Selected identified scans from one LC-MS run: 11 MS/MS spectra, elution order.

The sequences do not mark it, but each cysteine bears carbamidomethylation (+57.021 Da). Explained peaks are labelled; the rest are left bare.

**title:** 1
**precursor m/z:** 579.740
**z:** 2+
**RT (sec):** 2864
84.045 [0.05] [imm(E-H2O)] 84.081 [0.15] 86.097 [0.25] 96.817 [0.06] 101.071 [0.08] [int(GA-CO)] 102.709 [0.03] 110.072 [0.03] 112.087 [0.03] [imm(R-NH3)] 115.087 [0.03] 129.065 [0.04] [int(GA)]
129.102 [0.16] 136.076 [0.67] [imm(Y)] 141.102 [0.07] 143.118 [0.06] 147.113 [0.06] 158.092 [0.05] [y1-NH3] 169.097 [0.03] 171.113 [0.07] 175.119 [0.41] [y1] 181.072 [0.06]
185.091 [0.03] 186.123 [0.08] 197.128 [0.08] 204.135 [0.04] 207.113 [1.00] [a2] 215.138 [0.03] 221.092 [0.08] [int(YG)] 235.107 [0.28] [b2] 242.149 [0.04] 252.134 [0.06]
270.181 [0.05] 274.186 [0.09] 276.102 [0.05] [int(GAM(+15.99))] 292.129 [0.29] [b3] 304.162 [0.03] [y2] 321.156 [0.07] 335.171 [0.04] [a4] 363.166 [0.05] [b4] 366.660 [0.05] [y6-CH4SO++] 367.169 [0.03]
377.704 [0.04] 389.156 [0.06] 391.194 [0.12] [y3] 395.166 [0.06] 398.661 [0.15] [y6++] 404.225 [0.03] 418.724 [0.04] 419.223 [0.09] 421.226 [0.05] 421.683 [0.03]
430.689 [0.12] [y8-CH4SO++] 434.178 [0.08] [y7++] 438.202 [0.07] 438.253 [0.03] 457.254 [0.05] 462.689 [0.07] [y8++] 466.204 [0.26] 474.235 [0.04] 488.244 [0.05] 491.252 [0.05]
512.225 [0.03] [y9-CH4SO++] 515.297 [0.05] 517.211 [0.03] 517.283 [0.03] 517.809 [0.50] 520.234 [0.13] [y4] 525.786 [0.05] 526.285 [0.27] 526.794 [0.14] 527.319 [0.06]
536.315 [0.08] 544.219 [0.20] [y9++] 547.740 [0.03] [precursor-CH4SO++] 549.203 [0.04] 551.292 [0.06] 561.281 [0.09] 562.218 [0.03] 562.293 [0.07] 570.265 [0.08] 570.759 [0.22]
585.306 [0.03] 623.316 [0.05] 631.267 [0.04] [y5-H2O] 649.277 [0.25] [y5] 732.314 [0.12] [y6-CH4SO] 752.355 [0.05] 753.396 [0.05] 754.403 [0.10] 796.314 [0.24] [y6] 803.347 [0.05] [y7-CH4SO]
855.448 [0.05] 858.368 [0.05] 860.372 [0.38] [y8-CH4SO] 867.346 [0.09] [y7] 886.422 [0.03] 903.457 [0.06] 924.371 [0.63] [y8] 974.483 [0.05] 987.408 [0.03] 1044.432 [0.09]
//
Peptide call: AYGAM(+15.99)EESER
Estimated confidence: very strong
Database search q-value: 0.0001 | Neutral mass: 1157.465 Da

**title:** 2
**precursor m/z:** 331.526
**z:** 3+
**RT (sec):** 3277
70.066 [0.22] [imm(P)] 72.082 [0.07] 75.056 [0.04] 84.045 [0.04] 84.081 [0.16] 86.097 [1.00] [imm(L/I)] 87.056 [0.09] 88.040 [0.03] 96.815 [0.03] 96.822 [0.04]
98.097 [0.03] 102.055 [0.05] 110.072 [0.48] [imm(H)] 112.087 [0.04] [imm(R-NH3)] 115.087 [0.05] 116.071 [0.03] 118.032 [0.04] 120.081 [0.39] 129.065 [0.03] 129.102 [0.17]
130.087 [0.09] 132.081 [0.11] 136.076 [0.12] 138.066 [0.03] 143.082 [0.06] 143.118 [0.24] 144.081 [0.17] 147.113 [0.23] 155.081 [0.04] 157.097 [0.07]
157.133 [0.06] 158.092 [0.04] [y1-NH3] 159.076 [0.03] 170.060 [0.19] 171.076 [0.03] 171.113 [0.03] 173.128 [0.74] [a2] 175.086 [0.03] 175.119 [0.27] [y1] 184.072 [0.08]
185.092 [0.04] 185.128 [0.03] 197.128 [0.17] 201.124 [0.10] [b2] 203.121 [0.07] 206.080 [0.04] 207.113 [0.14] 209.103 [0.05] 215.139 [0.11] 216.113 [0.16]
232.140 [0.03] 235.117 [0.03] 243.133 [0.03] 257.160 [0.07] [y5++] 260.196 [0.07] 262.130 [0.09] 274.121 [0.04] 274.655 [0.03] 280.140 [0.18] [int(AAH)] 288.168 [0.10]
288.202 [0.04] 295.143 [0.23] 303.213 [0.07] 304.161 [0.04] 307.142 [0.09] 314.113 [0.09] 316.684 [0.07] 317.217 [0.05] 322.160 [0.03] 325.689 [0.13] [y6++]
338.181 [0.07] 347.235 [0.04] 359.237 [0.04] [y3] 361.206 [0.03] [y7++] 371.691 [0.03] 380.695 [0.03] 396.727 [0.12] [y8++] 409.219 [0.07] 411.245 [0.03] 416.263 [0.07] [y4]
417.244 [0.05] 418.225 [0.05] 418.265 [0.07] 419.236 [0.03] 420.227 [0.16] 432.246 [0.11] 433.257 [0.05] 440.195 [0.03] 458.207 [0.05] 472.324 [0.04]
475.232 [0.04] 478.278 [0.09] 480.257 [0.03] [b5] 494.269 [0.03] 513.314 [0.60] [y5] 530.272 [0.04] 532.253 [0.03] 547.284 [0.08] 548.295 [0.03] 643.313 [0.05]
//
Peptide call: SLAAHPGLAR
Estimated confidence: very strong
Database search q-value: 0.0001 | Neutral mass: 991.556 Da

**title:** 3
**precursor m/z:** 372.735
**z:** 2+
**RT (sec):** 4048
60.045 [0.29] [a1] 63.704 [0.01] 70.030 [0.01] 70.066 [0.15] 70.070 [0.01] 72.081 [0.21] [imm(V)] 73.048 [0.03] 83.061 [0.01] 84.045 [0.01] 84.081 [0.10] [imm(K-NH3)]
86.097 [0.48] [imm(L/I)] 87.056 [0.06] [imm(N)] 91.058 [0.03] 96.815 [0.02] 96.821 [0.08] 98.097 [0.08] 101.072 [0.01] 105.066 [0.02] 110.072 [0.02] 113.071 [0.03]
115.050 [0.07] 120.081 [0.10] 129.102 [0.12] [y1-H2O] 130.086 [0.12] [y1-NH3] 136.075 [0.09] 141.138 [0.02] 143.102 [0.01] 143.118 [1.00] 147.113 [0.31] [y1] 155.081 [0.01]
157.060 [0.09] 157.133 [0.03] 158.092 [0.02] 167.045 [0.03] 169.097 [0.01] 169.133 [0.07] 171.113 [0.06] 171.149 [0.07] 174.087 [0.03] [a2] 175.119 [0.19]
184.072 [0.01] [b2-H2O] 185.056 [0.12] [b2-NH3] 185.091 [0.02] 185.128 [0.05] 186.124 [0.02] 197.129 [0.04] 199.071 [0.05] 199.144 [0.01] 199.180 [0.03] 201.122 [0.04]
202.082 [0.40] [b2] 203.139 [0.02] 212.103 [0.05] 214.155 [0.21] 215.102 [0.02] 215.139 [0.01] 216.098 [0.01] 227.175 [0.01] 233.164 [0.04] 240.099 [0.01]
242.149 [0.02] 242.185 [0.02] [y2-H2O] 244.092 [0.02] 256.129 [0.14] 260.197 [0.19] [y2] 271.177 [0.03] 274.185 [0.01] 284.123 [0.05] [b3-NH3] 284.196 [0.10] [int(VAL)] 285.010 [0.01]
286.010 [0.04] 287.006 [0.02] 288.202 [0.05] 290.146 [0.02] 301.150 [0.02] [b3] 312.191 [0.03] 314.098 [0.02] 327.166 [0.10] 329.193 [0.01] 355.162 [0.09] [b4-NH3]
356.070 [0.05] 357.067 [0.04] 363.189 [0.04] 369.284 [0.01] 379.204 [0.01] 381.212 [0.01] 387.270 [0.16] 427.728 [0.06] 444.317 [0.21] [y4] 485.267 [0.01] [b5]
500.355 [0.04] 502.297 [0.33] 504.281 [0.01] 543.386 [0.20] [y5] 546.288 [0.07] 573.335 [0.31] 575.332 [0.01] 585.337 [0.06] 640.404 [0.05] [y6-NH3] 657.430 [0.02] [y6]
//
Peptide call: SNVALLK
Estimated confidence: very strong
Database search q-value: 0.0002 | Neutral mass: 743.455 Da

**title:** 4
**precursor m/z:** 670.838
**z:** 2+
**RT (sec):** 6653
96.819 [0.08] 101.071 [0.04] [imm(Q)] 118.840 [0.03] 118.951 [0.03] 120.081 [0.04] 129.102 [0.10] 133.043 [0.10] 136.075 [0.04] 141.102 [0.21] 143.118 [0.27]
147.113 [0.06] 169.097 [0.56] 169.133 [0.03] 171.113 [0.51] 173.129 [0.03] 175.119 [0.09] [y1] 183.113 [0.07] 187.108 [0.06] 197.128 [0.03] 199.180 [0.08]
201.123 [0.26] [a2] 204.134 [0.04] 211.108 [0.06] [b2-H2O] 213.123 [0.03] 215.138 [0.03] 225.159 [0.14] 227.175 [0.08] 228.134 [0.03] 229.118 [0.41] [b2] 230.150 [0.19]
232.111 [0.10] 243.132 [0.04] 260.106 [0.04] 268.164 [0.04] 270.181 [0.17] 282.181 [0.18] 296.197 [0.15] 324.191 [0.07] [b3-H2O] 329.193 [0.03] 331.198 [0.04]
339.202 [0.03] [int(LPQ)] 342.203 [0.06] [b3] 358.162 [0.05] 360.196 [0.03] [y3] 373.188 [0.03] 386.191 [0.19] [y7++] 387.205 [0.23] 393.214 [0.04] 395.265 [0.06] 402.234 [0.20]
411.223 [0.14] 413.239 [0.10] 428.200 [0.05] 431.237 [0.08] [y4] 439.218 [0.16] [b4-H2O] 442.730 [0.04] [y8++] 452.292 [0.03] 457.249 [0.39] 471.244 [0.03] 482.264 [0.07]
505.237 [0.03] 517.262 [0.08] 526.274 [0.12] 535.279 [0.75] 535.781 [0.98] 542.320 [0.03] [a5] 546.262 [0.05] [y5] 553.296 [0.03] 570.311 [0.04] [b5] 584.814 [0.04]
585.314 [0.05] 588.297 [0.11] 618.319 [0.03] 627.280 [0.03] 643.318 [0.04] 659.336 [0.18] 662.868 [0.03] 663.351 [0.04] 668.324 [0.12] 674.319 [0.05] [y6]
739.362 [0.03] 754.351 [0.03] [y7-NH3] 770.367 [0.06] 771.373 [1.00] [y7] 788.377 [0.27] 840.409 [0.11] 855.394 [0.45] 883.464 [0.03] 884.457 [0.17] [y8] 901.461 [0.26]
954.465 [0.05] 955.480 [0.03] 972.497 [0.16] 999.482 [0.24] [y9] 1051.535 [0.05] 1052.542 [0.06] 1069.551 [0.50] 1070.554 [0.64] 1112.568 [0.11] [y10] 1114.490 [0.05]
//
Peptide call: EVIDLPQDAANR
Estimated confidence: strong
Neutral mass: 1339.661 Da

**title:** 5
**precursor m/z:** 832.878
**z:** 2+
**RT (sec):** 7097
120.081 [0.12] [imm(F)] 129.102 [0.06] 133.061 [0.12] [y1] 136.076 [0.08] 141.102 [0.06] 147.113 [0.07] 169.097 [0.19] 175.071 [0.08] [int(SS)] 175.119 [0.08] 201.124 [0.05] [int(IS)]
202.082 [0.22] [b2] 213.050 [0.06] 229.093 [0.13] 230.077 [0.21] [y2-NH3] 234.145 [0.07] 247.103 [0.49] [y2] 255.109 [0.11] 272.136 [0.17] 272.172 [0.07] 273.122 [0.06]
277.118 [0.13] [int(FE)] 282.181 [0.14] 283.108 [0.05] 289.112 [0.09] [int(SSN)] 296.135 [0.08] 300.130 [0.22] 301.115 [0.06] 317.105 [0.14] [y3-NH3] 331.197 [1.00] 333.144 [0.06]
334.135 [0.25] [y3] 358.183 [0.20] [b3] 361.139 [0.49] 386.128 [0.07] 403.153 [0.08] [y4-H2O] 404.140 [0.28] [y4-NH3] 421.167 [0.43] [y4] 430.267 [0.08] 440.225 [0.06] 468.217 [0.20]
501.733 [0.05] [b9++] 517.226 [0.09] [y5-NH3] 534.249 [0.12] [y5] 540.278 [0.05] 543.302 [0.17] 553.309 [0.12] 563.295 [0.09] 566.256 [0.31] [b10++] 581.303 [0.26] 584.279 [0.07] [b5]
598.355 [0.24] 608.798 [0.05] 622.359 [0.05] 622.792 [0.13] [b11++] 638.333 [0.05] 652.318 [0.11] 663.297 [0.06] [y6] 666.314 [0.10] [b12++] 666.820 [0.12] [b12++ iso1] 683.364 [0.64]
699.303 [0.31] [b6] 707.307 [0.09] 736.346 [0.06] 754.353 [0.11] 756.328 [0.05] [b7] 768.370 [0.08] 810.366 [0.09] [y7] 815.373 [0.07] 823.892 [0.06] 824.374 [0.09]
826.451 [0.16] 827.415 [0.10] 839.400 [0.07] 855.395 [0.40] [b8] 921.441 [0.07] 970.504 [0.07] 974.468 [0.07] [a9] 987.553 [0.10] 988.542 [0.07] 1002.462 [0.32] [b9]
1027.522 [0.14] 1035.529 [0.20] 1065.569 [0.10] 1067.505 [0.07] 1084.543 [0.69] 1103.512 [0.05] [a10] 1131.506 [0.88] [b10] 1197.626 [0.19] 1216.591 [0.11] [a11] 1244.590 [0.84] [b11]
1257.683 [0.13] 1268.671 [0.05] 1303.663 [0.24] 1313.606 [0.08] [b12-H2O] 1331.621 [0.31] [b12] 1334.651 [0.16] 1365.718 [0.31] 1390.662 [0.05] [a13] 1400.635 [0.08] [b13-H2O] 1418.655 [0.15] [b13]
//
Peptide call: SNRPEDGVFEISSNN
Estimated confidence: very strong
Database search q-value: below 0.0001 | Neutral mass: 1663.741 Da
Another precursor seems to contribute: GGGGAPAIGGGSPMPAVPSK/2 at m/z 832.92, with 147.11 (y1), 229.09 (b4), 234.15 (y2), 300.13 (b5), 331.20 (y3), 430.27 (y4), 468.22 (b7), 581.30 (b8), 598.36 (y6), 826.45 (y8), 839.40 (b12), 970.50 (y10), 1027.52 (y11), 1084.54 (y12), 1197.63 (y13), 1268.67 (y14), 1334.65 (b17), 1365.72 (y15)

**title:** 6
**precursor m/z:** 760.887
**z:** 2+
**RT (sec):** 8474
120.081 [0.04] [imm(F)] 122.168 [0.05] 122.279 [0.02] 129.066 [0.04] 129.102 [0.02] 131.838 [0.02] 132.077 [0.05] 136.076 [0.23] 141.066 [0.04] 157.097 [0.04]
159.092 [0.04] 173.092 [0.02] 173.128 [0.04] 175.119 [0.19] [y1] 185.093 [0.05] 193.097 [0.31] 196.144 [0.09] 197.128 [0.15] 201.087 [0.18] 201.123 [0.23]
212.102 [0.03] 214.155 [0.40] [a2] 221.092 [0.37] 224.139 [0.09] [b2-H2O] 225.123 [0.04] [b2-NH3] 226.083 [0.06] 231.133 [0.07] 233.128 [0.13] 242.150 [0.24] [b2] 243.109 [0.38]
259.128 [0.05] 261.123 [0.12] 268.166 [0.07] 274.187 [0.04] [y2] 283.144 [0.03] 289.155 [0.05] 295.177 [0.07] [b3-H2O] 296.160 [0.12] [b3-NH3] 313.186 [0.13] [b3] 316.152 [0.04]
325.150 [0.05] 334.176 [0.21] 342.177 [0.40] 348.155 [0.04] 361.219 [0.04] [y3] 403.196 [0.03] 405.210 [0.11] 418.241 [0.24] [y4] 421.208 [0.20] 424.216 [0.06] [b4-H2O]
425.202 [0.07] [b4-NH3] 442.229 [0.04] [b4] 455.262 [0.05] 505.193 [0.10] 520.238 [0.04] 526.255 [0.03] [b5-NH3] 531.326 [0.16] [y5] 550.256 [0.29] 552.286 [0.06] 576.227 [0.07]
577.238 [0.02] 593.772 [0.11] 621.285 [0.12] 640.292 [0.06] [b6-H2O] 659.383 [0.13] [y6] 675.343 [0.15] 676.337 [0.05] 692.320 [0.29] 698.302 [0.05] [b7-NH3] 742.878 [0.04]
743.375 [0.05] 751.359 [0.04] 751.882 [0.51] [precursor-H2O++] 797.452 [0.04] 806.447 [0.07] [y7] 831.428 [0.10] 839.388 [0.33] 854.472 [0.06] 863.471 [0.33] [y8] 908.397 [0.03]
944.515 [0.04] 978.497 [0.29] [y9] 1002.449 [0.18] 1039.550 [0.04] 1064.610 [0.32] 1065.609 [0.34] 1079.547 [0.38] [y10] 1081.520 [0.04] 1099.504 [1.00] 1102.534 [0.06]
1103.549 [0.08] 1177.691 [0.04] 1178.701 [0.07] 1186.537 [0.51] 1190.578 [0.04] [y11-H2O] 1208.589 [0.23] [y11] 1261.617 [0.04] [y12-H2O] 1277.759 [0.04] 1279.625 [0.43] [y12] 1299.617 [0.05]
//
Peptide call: QLAETDGFQLGSVR
Estimated confidence: very strong
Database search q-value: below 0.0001 | Neutral mass: 1519.759 Da
Another precursor seems to contribute: GYISPYFATDTER/2 at m/z 760.36, with 221.09 (b2), 334.18 (b3), 405.21 (y3), 421.21 (b4), 520.24 (y4), 621.29 (y5), 692.32 (y6), 839.39 (y7), 1002.45 (y8), 1099.50 (y9), 1186.54 (y10), 1299.62 (y11)

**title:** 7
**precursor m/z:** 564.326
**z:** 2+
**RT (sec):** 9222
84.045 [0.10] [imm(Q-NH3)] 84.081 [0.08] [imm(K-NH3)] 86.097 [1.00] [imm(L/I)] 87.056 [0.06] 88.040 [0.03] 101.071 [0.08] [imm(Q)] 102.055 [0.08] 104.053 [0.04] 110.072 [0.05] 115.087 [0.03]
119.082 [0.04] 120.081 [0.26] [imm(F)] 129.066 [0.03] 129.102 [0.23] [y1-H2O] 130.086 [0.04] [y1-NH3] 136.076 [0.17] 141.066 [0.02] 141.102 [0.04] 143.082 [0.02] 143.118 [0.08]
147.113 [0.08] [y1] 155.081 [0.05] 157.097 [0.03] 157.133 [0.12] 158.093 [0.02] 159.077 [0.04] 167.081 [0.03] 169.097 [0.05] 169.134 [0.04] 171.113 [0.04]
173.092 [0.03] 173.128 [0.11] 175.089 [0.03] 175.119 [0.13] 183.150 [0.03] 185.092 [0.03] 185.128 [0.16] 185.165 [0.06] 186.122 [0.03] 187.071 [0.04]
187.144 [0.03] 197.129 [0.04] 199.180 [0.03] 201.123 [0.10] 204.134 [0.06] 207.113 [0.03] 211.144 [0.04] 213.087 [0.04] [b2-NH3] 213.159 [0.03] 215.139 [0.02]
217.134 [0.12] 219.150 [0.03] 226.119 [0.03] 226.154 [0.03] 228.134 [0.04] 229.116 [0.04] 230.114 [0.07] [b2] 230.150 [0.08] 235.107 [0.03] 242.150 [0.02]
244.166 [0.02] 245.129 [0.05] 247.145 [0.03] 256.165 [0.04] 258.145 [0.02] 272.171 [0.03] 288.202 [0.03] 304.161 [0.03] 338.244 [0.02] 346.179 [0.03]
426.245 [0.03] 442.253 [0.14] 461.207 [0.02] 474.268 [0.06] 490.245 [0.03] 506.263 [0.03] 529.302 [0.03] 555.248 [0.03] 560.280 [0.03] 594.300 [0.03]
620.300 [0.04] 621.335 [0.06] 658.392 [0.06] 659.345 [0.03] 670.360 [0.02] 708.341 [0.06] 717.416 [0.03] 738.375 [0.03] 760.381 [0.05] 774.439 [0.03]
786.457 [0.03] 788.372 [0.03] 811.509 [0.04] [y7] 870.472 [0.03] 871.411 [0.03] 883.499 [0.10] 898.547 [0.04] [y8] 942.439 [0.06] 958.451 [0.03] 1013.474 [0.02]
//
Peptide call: TQSPPFPLLK
Estimated confidence: strong
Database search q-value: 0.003 | Neutral mass: 1126.637 Da

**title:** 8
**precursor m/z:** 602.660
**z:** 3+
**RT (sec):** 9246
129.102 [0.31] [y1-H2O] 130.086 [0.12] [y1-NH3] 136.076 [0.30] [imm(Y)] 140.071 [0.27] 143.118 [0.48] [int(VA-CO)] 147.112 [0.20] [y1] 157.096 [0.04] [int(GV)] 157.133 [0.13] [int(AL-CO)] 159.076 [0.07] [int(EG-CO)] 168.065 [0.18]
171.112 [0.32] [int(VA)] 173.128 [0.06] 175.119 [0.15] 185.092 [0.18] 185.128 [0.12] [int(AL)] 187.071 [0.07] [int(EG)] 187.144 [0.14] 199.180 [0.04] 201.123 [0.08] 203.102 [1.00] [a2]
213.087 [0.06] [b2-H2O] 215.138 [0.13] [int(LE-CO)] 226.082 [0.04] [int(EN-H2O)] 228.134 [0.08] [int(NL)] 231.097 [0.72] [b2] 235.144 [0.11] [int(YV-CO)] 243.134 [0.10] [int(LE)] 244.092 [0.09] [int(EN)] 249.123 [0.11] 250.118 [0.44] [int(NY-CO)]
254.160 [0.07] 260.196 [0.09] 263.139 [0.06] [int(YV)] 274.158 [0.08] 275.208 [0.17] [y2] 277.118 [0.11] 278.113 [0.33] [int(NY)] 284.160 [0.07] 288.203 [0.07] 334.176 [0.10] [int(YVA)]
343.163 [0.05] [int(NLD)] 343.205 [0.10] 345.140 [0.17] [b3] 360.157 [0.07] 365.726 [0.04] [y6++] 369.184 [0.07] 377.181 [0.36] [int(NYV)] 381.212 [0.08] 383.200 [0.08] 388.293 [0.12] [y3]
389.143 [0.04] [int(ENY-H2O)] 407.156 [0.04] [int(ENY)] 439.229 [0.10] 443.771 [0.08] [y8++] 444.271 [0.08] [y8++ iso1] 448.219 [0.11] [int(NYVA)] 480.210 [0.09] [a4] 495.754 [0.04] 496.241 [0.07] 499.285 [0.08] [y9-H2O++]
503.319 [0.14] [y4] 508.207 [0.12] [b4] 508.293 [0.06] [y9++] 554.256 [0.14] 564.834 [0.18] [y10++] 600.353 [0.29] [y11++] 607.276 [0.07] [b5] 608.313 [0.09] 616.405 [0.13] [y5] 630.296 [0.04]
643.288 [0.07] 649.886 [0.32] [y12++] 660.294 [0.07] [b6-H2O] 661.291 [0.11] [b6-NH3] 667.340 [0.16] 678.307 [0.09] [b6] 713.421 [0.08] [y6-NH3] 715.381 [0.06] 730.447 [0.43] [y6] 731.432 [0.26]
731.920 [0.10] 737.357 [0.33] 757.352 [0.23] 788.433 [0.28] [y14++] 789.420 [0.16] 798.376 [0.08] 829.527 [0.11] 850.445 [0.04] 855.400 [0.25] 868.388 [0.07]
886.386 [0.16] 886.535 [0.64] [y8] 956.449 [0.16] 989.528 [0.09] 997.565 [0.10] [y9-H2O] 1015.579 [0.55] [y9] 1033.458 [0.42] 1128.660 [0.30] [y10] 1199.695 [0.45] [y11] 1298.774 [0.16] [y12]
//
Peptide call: TENYVALEGVNLDIKK
Estimated confidence: very strong
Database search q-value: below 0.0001 | Neutral mass: 1804.958 Da

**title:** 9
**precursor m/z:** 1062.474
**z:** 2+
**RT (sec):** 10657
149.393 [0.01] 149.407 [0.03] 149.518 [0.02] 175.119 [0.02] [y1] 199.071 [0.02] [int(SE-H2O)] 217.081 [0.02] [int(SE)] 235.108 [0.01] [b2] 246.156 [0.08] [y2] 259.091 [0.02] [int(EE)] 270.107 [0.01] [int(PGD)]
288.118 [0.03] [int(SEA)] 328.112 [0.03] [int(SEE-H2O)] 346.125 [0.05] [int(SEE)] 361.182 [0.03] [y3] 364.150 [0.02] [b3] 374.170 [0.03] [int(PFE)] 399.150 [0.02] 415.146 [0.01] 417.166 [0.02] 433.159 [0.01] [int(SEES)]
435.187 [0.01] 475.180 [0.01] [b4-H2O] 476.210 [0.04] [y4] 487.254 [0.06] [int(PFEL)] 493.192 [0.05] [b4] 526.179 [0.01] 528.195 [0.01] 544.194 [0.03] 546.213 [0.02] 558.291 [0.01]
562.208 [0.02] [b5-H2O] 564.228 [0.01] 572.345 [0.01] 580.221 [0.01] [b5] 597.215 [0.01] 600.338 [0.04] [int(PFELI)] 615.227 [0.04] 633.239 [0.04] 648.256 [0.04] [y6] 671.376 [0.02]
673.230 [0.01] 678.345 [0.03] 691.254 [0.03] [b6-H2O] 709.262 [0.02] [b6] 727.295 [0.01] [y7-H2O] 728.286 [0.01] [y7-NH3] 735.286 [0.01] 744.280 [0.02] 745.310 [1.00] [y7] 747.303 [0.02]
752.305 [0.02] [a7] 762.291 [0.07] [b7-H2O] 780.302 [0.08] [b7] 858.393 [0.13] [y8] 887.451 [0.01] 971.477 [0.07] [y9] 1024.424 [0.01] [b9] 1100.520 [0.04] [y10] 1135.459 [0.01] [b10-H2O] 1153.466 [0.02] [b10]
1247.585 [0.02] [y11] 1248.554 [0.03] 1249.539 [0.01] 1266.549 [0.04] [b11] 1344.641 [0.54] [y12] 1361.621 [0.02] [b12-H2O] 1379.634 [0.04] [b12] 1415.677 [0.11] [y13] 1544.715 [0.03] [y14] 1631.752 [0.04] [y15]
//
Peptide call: FSEESEAPFELIPGDDDAR
Estimated confidence: very strong
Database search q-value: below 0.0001 | Neutral mass: 2122.933 Da

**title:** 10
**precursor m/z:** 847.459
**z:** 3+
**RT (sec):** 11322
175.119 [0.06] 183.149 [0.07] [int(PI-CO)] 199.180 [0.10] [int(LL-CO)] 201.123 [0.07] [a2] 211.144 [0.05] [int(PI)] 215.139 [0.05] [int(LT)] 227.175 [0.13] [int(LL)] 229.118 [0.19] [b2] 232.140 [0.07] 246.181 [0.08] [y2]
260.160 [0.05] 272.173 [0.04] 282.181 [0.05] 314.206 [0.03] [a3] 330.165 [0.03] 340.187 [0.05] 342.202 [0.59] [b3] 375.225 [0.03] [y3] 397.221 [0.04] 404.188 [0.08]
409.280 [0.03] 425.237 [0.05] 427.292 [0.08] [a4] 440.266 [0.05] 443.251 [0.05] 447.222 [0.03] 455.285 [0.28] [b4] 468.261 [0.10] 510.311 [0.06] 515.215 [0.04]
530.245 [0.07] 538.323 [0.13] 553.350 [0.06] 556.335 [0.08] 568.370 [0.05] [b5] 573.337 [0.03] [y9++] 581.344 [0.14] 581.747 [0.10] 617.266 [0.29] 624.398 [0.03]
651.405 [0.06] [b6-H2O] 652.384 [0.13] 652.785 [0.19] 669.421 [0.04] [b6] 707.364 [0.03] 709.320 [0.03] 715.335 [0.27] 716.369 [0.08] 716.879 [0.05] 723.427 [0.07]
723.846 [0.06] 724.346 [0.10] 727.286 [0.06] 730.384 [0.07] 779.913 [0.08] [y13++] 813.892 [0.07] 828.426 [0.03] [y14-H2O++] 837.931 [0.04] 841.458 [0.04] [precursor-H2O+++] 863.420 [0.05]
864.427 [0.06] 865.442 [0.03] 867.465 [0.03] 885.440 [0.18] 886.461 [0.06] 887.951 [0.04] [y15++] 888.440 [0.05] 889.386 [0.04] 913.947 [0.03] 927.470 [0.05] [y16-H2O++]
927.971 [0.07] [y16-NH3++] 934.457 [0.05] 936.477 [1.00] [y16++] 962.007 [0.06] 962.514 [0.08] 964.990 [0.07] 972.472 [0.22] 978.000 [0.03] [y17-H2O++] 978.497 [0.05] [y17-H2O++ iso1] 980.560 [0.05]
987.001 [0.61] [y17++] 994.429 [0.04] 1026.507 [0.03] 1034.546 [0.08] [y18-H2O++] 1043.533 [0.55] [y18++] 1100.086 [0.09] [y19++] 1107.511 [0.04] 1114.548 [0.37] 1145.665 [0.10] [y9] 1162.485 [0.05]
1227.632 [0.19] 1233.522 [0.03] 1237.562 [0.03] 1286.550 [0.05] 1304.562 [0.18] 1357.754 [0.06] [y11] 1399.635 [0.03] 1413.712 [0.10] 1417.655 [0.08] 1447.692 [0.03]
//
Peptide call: IDLLLTPTDSNPDQRPIYLEVK
Estimated confidence: very strong
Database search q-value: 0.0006 | Neutral mass: 2539.355 Da

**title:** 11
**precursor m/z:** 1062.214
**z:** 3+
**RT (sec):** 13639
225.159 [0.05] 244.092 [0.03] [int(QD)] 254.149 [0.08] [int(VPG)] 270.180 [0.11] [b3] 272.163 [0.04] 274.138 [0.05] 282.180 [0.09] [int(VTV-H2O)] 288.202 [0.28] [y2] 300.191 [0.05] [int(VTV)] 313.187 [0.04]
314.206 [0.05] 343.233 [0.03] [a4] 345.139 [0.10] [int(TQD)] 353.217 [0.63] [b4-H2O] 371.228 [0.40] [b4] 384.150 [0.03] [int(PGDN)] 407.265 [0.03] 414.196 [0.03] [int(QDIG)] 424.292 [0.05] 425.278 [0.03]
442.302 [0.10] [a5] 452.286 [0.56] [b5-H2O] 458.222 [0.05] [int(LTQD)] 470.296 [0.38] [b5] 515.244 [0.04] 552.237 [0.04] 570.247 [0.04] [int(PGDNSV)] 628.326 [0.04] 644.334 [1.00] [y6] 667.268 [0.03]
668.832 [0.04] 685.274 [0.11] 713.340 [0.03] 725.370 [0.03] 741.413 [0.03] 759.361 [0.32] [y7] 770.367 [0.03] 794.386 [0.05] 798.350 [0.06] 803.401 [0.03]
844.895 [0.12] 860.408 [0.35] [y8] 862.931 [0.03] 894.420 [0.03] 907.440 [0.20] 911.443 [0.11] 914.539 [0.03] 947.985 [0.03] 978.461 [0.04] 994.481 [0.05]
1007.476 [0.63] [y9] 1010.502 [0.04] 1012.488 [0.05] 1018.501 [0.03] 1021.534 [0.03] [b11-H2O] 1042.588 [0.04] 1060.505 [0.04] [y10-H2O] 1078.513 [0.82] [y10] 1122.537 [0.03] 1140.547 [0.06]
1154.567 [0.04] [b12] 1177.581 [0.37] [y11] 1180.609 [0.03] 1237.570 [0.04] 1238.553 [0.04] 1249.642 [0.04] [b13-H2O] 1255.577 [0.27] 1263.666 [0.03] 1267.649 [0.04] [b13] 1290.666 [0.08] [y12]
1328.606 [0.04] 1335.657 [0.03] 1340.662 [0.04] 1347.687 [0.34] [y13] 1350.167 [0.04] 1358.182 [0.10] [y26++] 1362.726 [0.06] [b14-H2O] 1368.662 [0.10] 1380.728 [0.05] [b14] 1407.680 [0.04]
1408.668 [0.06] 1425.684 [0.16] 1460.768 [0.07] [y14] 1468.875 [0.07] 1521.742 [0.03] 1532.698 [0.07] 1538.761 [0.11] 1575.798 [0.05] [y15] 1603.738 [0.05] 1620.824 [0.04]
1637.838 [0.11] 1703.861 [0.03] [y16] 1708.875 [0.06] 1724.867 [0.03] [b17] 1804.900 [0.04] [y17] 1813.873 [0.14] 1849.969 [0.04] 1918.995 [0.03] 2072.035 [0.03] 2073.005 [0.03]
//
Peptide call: VAVTVPGDNSVDLLTQDIGLVAFTDPSGDLR
Estimated confidence: very strong
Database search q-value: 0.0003 | Neutral mass: 3183.620 Da

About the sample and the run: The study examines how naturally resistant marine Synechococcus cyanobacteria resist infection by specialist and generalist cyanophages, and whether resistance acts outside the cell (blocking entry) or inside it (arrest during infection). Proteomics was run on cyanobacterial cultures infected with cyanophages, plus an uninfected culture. Sample details: organism: Synechococcus; treatment: uninfected. Protein cleavage by trypsin. Instrument = Q Exactive; fragmentation = HCD.